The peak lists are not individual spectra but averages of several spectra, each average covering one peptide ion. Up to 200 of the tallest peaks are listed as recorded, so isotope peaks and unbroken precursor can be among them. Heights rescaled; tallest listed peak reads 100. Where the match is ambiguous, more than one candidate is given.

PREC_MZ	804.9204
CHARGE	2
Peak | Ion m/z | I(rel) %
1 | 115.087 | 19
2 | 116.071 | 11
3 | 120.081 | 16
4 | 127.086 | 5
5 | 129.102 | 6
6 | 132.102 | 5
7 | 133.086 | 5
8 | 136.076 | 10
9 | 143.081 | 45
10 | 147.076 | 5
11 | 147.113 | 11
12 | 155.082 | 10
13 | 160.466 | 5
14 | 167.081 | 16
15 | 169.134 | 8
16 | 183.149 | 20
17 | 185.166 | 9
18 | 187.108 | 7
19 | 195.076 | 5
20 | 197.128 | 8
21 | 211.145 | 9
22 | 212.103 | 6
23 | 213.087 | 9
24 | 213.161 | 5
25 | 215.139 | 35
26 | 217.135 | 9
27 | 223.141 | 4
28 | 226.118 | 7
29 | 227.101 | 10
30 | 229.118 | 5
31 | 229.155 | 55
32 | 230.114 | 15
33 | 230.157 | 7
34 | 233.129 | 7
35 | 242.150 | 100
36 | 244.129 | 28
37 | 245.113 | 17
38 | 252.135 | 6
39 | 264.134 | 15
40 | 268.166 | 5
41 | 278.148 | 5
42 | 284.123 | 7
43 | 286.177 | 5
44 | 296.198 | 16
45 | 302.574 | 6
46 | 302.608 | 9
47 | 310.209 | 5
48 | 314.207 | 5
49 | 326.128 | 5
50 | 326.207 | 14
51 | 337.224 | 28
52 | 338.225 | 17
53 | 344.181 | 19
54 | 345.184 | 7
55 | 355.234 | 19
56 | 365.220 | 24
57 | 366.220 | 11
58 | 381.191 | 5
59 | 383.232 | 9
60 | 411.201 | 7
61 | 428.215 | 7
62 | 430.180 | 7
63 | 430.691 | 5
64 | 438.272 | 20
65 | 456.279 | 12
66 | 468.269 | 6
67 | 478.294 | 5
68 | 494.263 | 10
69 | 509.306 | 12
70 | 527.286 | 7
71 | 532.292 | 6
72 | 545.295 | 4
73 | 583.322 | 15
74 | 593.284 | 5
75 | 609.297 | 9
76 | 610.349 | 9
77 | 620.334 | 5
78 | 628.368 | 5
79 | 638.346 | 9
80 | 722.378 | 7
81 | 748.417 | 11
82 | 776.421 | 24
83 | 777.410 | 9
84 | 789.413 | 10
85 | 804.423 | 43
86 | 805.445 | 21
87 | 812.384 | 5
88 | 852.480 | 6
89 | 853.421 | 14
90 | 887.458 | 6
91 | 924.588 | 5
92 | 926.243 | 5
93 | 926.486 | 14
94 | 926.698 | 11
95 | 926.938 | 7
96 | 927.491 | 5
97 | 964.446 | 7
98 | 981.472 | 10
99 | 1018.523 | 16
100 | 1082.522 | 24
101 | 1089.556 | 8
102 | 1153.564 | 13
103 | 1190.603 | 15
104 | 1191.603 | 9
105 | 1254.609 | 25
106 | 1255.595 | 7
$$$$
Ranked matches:
1. [+43.0058]-VVITATQMLDSM[+15.9949]IK (prob. 99%)
Intensity explained: 39%
Ion assignments: y1 147.113, y4 494.263, y5 609.297, y6 722.378, y7 853.421, y8 981.472, y9 1082.522, y10 1153.564, y11 1254.609, b1 143.081, b2 242.150, b3 355.234, b4 456.279, b6 628.368, b8 887.458, y1-H2O 129.102, y5-CH4SO 545.295, y7-CH4SO 789.413, y8-NH3 964.446, y9-CH4SO 1018.523, y10-CH4SO 1089.556, y11-CH4SO 1190.603, b3-H2O 337.224, b4-H2O 438.272, b5-H2O 509.306, b6-H2O 610.349, a1 115.087, internal ITA-H2O 268.166, internal ITA 286.177, internal VIT-H2O 296.198, internal VIT 314.207, y11-CH4SO M+1 1191.603, y11 M+1 1255.595

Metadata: The sample comes from Escherichia coli. The method of fragmentation was HCD.